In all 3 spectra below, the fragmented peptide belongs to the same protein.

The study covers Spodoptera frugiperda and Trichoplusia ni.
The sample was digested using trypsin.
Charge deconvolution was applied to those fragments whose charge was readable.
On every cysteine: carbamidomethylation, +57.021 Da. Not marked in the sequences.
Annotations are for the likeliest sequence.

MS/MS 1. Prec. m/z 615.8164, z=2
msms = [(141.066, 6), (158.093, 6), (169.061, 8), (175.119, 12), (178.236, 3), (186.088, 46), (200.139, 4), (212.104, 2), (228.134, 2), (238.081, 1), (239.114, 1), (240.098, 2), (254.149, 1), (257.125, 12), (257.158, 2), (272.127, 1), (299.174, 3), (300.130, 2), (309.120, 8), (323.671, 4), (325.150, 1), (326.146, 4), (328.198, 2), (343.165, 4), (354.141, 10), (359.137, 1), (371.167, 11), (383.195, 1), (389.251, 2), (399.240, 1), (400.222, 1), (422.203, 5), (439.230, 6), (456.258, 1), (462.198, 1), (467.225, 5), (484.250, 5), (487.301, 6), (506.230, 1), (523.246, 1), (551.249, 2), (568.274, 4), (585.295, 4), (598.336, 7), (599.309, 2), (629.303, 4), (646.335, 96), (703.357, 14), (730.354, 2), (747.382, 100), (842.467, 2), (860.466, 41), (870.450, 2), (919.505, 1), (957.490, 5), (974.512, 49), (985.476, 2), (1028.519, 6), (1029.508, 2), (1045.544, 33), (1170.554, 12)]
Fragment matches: 158.093 a2; 169.061 b2-NH3; 175.119 y1; 186.088 b2; 200.139 int(NI-CO); 228.134 int(NI); 239.114 b3-H2O; 240.098 b3-NH3; 257.125 b3; 299.174 int(ANI); 300.130 int(NAN); 323.671 y5 2+; 354.141 b4-NH3; 359.137 int(TPC); 371.167 b4; 389.251 y3; 400.222 int(ANIT); 456.258 a5; 467.225 b5-NH3; 484.250 b5; 568.274 b6-NH3; 585.295 b6; 629.303 y5-NH3; 646.335 y5; 730.354 y6-NH3; 747.382 y6; 860.466 y7; 957.490 y8-NH3; 974.512 y8; 1028.519 y9-NH3; 1045.544 y9
Leading candidate: ANANITPCTIR (0.99)

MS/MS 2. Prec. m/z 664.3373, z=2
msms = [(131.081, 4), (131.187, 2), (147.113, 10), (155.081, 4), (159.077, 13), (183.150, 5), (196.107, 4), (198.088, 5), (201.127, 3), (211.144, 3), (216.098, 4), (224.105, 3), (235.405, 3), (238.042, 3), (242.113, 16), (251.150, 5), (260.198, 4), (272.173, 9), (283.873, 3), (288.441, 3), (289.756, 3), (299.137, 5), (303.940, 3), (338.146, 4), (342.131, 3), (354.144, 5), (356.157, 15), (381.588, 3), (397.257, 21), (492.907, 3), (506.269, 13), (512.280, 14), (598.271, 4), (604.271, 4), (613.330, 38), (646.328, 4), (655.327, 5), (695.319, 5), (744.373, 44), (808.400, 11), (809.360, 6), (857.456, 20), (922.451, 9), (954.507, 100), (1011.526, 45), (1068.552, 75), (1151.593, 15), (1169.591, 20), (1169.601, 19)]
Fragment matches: 131.081 a2; 147.113 y1; 155.081 int(GP); 159.077 b2; 183.150 int(PL-CO); 198.088 int(TGG-H2O); 211.144 int(PL); 216.098 int(TGG); 242.113 b3-H2O; 251.150 int(HL); 260.198 y2; 299.137 b4-H2O; 354.144 int(TDH); 356.157 b5-H2O; 397.257 y3; 506.269 y9 2+; 512.280 y4; 613.330 y5; 655.327 parent-H2O 2+; 695.319 int(PLMTDH); 744.373 y6; 857.456 y7; 954.507 y8; 1011.526 y9; 1068.552 y10; 1151.593 y11-H2O; 1169.601 y11
Leading candidate: GTTGGPLMTDHLK (0.99)

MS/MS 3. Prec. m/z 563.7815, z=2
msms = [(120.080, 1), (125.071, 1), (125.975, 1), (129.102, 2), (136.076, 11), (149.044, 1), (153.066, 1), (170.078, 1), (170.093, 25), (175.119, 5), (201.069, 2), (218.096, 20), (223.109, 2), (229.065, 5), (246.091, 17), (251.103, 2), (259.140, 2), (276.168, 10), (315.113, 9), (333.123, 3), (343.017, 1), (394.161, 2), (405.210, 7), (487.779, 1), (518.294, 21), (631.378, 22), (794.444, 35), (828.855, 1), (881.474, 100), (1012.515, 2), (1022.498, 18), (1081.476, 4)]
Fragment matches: 136.076 immonium Y; 175.119 y1; 218.096 a2; 223.109 int(SY-CO); 229.065 b2-NH3; 246.091 b2; 251.103 int(SY); 259.140 y2-NH3; 276.168 y2; 315.113 b3-H2O; 333.123 b3; 405.210 y3; 518.294 y4; 631.378 y5; 794.444 y6; 881.474 y7; 1012.515 y8
Leading candidate: NMSYLLETR (0.99)

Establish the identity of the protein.
Uncharacterized protein LOC113505135 (LOC113505135, A0A7E5WSA1, Trichoplusia ni).

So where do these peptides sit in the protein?
GTTGGPLMTDHLK (9-21), NMSYLLETR (346-354), ANANITPCTIR (877-887).

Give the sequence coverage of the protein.
33 of the 897 residues, or 4%.